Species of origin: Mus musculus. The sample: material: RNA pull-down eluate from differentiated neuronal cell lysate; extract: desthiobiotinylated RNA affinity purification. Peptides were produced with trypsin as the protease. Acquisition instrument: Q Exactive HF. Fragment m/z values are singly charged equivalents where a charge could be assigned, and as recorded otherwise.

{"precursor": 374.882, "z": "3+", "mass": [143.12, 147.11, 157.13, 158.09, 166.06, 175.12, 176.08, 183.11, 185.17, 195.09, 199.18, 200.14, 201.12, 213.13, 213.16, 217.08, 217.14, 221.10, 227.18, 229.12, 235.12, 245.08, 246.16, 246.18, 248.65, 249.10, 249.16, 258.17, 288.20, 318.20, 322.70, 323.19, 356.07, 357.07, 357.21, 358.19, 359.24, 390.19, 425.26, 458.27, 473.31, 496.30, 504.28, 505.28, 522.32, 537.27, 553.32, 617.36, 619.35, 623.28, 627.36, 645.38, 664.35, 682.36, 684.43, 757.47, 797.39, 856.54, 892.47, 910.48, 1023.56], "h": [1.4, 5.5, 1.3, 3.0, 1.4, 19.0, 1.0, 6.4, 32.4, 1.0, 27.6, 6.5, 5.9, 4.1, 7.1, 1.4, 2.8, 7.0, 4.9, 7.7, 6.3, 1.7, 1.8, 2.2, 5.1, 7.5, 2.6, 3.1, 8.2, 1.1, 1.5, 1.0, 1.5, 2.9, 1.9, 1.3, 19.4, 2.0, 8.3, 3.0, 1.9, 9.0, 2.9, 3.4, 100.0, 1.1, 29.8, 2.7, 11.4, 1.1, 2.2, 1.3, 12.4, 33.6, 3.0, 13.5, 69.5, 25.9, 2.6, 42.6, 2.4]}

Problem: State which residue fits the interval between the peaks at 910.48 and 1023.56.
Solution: Here the gap is 113.08, a match for leucine or isoleucine (L/I) with its residue mass of 113.08.

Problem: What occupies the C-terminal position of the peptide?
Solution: R, that is, arginine.

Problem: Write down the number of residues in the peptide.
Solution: Residue count: 10.

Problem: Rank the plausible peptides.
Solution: VILDEGHAIR
Confidence: 90%

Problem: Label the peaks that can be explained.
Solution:
y1-NH3+: 158.09
y1+: 175.12
a2+: 185.17
internal GH: 195.09
internal IL-CO: 199.18
internal LD-CO: 201.12
b2+: 213.16
internal DE-CO: 217.08
internal IL: 227.18
internal LD: 229.12
internal DE: 245.08
y4++: 248.65
y2+: 288.20
y3+: 359.24
y7-H2O++: 390.19
y4+: 496.30
y5+: 553.32
y6-H2O+: 664.35
y6+: 682.36
y7+: 797.39
y8-H2O+: 892.47
y8+: 910.48
y9+: 1023.56

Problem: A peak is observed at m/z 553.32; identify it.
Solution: mz=553.32; ion=y5+; description=the last 5 residues (GHAIR), charge 1+

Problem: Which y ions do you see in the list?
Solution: y1, y2, y3, y4, y5, y6, y7, y8 and y9.

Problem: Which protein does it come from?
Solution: Helicase-like transcription factor (Hltf, Q6PCN7), residues 548 to 557.